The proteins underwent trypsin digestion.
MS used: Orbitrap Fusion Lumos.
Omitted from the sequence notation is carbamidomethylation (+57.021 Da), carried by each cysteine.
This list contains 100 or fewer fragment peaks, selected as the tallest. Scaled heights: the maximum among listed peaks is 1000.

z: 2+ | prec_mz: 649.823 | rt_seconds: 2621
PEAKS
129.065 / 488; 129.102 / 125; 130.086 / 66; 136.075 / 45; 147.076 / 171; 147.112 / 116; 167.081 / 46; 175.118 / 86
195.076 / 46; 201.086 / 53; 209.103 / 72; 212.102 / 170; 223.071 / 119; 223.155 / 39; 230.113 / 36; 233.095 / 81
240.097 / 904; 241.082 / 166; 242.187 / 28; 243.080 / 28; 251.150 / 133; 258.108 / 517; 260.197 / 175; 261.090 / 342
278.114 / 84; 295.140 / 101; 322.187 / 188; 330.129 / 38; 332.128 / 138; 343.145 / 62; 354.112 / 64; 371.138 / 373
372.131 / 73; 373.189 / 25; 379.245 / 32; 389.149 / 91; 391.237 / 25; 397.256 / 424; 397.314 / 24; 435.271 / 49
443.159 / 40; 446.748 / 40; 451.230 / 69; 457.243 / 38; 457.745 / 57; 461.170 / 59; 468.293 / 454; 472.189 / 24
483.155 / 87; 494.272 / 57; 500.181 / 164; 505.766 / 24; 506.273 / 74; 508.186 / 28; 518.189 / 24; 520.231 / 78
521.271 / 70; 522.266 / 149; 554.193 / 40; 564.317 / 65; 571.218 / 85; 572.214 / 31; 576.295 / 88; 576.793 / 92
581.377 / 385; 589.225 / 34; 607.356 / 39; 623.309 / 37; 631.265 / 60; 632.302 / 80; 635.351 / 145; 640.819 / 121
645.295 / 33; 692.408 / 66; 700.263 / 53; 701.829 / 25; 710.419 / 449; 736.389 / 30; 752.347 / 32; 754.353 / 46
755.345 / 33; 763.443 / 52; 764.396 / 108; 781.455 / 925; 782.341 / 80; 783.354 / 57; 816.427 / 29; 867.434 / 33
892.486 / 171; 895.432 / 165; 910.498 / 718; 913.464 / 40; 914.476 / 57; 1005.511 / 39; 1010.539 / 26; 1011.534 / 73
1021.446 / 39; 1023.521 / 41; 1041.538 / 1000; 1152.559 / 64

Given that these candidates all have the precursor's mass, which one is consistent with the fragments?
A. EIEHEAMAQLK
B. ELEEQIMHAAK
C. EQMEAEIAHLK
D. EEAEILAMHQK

The answer is C, EQMEAEIAHLK. The b and y ion matches total 3 for A, 1 for B, 15 for C and 2 for D.

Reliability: 0.99
Peak labels:
147.112 → y1+
260.197 → y2+
397.256 → y3+
468.293 → y4+
581.377 → y5+
710.419 → y6+
781.455 → y7+
910.498 → y8+
1041.538 → y9+
521.271 → y9++
258.108 → b2+
389.149 → b3+
518.189 → b4+
589.225 → b5+
520.231 → b9++
129.102 → y1-H2O+
130.086 → y1-NH3+
242.187 → y2-H2O+
379.245 → y3-H2O+
692.408 → y6-H2O+
763.443 → y7-H2O+
892.486 → y8-H2O+
446.748 → y8-H2O++
1023.521 → y9-H2O+
576.295 → y10-H2O++
576.793 → y10-NH3++
240.097 → b2-H2O+
241.082 → b2-NH3+
371.138 → b3-H2O+
500.181 → b4-H2O+
571.218 → b5-H2O+
700.263 → b6-H2O+
1021.446 → b9-H2O+
230.113 → a2+
640.819 → parent-H2O++
201.086 → internal EA
209.103 → internal AH
223.155 → internal HL-CO
233.095 → internal ME-CO
243.080 → internal ME-H2O
251.150 → internal HL
261.090 → internal ME
322.187 → internal IAH
330.129 → internal EAE
332.128 → internal MEA
435.271 → internal IAHL
451.230 → internal EIAH
461.170 → internal MEAE